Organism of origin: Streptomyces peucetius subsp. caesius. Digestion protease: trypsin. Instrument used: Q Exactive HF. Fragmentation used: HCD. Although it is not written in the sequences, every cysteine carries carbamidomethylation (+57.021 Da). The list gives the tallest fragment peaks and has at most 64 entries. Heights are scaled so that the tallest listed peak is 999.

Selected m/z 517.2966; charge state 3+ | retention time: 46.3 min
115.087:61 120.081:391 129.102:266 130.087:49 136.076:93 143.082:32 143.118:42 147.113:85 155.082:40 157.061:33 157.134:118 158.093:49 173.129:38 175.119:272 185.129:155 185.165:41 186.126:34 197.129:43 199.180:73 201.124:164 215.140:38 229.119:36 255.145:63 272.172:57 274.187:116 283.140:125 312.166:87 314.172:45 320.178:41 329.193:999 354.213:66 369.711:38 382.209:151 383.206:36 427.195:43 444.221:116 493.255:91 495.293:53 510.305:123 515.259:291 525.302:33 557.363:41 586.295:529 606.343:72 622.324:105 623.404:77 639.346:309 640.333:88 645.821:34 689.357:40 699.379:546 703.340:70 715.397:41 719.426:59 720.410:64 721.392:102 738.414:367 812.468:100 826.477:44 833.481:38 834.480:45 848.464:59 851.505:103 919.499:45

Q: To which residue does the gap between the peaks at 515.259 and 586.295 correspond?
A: The difference is 71.036, which corresponds to alanine (A), residue mass 71.037.

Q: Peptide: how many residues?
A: The peptide is 15 residues long.

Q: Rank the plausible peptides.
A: DLKPANVLLAADGPR
Certainty: secure

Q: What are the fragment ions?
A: 329.193 [y3]; 699.379 [y7]; 586.295 [y6]; 738.414 [b7]; 639.346 [b6]; 515.259 [y5]; 175.119 [y1]; 201.124 [a2]; 185.129 [internal LA]; 382.209 [internal PANV]; 283.140 [internal PAN]; 157.134 [internal LA-28]; 444.221 [y4]; 622.324 [b6-17]; 851.505 [b8]; 721.392 [b7-17]; 812.468 [y8]; 312.166 [y3-17]; 720.410 [b7-18]; 255.145 [y2-17]; 115.087 [internal AA-28]; 272.172 [y2]; 495.293 [internal PANVL]; 158.093 [y1-17]; 834.480 [b8-17]; 427.195 [y4-17]; 320.178 [b6^2]; 155.082 [internal GP]; 369.711 [b7^2]; 229.119 [b2]; 525.302 [b5]; 143.082 [internal AA]

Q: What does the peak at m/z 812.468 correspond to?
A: m/z 812.468 is assigned as y8, that is, the last 8 residues (LLAADGPR), charge 1+.

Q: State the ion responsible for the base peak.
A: m/z 329.193 is labelled y3, which refers to the last 3 residues (GPR), charge 1+.

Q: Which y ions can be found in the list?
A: y1, y2, y3, y4, y5, y6, y7 and y8.

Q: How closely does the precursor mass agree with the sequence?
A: The calculated m/z comes out at 517.2947, for an error of +3.6 ppm.